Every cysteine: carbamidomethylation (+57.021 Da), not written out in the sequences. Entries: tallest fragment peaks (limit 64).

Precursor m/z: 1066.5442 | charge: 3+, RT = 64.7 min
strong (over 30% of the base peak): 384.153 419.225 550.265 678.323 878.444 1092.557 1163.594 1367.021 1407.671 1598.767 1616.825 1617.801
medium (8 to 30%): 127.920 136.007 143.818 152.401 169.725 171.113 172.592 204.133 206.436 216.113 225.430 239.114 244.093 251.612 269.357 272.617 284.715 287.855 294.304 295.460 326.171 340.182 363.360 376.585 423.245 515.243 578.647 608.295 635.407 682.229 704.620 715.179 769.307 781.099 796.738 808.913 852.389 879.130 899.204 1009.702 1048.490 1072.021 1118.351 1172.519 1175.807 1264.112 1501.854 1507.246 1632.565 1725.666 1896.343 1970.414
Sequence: RRHLYDPKLGTDQPLDQATISLQMGTNK as its M+1 isotope 40%; RRHLYDPKLGTDQ(+0.98)PLDQATISLQMGTNK 35%; RRHLYDPKLGTDQPLDQ(+0.98)ATISLQMGTNK 15%
From protein: Calponin-1 (CNN1, P51911); Organism: Homo sapiens
Fragment matches, taking the likeliest candidate:
y4+: 419.225
y5+: 550.265
y6+: 678.323
y8+: 878.444
y10+: 1092.557
y11+: 1163.594
y15+: 1616.825
y15++: 808.913
internal-PLD: 326.171

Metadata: Material from Homo sapiens was analysed. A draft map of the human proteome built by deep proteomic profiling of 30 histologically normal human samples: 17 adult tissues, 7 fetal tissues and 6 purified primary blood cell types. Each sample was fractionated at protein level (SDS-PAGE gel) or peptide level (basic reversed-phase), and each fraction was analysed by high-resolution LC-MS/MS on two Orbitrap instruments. Sample conditions: clinical group: histologically normal; time: adult; material: urinary bladder; extract: basic reversed-phase peptide fractionation; method: basic reversed-phase fractionation, LTQ Orbitrap Elite; fraction: 21. Fragmentation was carried out by HCD.